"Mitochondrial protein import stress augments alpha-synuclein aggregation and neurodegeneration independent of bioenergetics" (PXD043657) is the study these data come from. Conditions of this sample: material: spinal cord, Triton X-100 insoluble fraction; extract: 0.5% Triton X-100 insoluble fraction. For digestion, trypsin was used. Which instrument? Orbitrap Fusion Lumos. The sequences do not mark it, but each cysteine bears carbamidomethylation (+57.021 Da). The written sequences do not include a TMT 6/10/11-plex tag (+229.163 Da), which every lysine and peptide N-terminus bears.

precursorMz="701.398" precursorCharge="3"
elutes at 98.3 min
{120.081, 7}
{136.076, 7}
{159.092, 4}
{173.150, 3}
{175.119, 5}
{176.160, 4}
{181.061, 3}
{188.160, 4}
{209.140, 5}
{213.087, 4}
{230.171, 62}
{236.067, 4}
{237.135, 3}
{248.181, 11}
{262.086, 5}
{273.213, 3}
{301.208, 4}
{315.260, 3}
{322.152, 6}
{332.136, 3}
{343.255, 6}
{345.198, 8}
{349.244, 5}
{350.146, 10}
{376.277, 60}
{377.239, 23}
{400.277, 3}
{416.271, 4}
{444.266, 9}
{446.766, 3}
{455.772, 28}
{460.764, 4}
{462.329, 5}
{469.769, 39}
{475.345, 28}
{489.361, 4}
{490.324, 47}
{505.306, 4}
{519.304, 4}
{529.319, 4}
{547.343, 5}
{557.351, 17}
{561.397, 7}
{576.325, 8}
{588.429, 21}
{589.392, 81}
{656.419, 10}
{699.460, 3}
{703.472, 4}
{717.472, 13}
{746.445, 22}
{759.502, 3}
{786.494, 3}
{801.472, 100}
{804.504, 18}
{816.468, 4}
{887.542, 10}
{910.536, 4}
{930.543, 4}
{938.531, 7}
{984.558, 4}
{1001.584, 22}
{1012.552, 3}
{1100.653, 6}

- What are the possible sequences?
  1. FLVPDHVNM(ox)SELVK: firm, 99%

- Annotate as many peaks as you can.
    120.081 imm. F
  209.140 HV-CO internal
  213.087 PD internal
  230.171 cleaved tag
  237.135 HV internal
  262.086 NM(ox) internal
  349.244 a1
  350.146 PDH internal
  376.277 y1
  377.239 b1
  460.764 b6-H2O++
  462.329 a2
  469.769 b6++
  475.345 y2
  490.324 b2
  519.304 b7++
  561.397 a3
  576.325 b8++
  588.429 y3
  589.392 b3
  699.460 y4-H2O
  717.472 y4
  786.494 y5-H2O
  801.472 b5
  804.504 y5
  887.542 y6-CH4SO
  910.536 a6
  938.531 b6
  1001.584 y7-CH4SO
  1100.653 y8-CH4SO

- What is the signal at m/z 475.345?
  m/z 475.345 represents y2, namely the last 2 residues (VK), charge 1+.

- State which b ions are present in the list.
  b1, b2, b3, b5, b6, b7 and b8.

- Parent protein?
  Microtubule-associated protein 1 light chain 3 alpha (Map1lc3a, Q91VR7), residues 52 to 65.

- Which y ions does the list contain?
  y1, y2, y3, y4 and y5.